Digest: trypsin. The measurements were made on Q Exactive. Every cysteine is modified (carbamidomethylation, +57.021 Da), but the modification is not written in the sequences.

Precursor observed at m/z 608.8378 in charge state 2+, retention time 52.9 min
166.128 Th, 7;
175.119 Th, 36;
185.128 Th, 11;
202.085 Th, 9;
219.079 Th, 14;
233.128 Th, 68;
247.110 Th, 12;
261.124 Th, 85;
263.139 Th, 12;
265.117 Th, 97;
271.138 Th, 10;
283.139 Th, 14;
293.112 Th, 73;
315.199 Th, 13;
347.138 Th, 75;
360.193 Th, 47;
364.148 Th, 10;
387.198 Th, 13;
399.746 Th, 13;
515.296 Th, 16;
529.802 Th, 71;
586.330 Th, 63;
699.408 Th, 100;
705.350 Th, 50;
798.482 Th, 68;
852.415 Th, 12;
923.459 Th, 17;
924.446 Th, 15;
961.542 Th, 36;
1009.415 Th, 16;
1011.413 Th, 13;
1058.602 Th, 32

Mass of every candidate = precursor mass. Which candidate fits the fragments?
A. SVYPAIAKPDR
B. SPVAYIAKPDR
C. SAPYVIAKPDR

C, which is SAPYVIAKPDR. Matches among the b and y ions: 5 for A, 5 for B and 10 for C.

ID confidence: 99%
Marked peaks: 699.408 -> y6 | 529.802 -> y9++ | 798.482 -> y7 | 586.330 -> y5 | 360.193 -> int. PYV | 961.542 -> y8 | 175.119 -> y1 | 1058.602 -> y9 | 515.296 -> y4 | 399.746 -> y7++ | 387.198 -> y3
Probably mixed in: YEAFGTAGNASK/2 at m/z 608.29, with 293.112 -> b2 | 364.148 -> b3 | 705.350 -> y8 | 852.415 -> y9 | 923.459 -> y10